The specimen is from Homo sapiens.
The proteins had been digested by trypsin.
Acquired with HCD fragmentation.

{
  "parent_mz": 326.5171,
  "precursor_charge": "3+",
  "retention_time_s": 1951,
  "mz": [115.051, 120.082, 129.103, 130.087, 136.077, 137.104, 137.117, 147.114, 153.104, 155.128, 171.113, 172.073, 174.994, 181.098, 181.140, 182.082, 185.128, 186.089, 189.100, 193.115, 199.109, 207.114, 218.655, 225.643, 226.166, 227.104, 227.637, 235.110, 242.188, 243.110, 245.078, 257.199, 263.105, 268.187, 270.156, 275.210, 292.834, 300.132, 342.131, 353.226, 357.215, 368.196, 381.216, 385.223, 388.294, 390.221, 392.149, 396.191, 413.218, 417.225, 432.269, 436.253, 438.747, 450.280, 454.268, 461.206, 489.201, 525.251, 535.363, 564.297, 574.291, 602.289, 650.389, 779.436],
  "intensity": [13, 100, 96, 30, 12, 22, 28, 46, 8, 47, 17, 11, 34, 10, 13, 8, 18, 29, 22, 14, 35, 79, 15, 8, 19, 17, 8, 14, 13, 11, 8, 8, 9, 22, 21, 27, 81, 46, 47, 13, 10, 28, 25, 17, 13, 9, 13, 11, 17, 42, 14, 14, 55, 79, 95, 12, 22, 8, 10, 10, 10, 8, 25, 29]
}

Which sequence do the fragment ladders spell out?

The precursor ion (m/z 326.5171, charge 3+) has a neutral mass of 976.529 Da.

y series, reading in from the C-terminus, initial value water plus a proton (19.018):
y1 147.114: +128.096 = K
y2 275.210: +128.096 = K
y3 388.294: +113.084 = L/I
y4 535.363: +147.069 = F
y5 650.389: +115.026 = D
y6 779.436: +129.047 = E
Intact peptide (MH+) less the final y ion: 198.10 = a gap that could be P + T

Putting the steps together: [gap 198.10]EDFLKK. This is not a full sequence. Any L could be I.

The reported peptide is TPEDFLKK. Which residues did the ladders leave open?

198.10 = TP (calculated 198.100)
The peptide's calculated mass is 976.523 Da.

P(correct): 0.99
Fragment annotation:
147.114 → y1
275.210 → y2
388.294 → y3
535.363 → y4
268.187 → y4²⁺
650.389 → y5
779.436 → y6
390.221 → y6²⁺
438.747 → y7²⁺
292.834 → y7³⁺
199.109 → b2
129.103 → y1-H2O
130.087 → y1-NH3
257.199 → y2-H2O
381.216 → y6-H2O²⁺
181.098 → b2-H2O
171.113 → a2
342.131 → int PED
392.149 → int EDF
489.201 → int PEDF
602.289 → int PEDFL
120.082 → F immonium